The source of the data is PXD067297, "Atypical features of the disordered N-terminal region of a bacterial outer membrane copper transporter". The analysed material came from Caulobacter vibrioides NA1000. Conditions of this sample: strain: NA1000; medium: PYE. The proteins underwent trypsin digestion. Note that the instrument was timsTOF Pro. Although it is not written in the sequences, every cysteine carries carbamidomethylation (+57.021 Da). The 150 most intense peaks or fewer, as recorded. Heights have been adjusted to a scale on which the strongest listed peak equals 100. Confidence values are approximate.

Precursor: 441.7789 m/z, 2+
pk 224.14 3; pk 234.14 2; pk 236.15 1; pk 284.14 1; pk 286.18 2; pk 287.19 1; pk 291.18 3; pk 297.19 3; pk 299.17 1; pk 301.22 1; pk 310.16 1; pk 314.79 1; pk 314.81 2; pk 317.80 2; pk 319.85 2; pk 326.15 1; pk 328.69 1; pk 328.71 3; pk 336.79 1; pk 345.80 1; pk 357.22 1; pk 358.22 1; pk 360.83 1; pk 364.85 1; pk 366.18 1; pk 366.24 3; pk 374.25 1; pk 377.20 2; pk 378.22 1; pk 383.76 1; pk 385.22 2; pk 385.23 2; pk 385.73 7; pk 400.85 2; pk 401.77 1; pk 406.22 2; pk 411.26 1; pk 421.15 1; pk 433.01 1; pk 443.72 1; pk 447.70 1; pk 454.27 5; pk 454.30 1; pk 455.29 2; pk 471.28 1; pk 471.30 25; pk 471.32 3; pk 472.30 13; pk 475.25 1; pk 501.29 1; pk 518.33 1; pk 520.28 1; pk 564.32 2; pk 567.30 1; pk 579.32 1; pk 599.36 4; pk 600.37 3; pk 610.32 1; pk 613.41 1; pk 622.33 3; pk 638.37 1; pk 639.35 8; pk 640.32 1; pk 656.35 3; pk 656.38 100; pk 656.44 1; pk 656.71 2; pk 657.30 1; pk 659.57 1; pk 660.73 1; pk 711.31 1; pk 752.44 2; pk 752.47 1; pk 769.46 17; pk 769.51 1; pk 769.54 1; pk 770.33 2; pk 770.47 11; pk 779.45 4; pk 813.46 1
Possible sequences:
#1 LIGQPAKR: near certain, 99%
Modified residues: none; Precursor error: -1.6 ppm; Bonds covered: 5 of 7; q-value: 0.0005; Protein match: Chaperone protein DnaK (dnaK, P20442); Taxon: Caulobacter vibrioides; Neutral mass: 881.543 Da; Residues whose order the peaks leave open: A6-R8
Ion assignments:
| m/z | ion |
|---|---|
| 656.38 | y6 |
| 471.30 | y4 |
| 769.46 | y7 |
| 472.30 | y4 isotope |
| 639.35 | y6-NH3 |
| 454.27 | y4-NH3 |
| 599.36 | y5 |
| 297.19 | int(PAK) |
| 286.18 | y2-NH3 |
| 385.23 | y7++ |
| 752.44 | y7-NH3 |
| 374.25 | y3 |
| 357.22 | y3-NH3 |
| 328.69 | y6++ |
| 236.15 | y4++ |
| 358.22 | y3-NH3 isotope |